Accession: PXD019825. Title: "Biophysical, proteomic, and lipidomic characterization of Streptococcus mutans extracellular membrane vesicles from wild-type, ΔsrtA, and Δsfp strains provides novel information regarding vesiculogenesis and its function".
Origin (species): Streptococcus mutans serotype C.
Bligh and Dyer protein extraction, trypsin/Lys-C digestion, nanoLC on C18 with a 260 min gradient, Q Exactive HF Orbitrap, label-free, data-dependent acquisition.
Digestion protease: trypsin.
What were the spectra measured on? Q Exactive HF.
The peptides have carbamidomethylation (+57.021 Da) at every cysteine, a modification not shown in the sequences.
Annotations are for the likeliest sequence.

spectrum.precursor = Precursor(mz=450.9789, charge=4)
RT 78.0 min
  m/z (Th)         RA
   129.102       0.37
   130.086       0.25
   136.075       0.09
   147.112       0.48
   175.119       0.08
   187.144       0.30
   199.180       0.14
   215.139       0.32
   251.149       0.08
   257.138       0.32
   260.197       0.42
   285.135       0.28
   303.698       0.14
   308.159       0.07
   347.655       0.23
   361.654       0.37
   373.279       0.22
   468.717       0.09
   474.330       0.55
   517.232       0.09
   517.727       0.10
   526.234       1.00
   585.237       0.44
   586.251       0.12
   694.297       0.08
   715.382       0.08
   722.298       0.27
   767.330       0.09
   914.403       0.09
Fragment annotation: 526.234 b9 2+; 474.330 y4; 147.112 y1; 585.237 b5; 260.197 y2; 361.654 b6 2+; 129.102 y1-H2O; 215.139 internal-LT; 257.138 a2; 187.144 y3 2+; 285.135 b2; 722.298 b6; 130.086 y1-NH3; 373.279 y3; 517.727 b9-NH3 2+; 517.232 b9-H2O 2+; 468.717 b8 2+; 251.149 internal-HL
Match: HFDGQHLTDFETLLK (0.99)
Modified residues: none
Chemical formula: C82H121N21O25
Calculated monoisotopic mass: 1799.8842 Da
Error: +1.2 ppm
Explained intensity: 83%
Source protein: Dihydroorotase (pyrC, A0AAX1K3H1)
Position in protein: 127-141
Protein's organism: Streptococcus mutans
Stretches of unproven order: H1-F2, D3-Q5, L7-T8, F10-E11